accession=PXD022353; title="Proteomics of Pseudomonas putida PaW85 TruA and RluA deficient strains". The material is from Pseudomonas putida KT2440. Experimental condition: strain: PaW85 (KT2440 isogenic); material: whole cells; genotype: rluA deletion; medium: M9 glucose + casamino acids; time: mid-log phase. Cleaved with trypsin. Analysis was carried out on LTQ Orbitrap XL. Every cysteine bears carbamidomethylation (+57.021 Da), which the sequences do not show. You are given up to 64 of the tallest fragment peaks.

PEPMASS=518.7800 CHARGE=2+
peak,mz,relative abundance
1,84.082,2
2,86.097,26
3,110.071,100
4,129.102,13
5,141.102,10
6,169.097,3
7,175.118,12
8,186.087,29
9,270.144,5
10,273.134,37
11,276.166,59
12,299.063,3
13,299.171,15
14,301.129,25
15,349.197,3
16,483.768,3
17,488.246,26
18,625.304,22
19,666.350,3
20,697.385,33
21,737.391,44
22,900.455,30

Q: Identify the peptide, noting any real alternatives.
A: ANLLHPDTR - high, 99%

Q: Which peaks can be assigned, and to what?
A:
immonium L/I 86.097
immonium H 110.071
y1 175.118
b2 186.087
y2 276.166
b3 299.171
y4 488.246
y5 625.304

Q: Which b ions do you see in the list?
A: b2 and b3.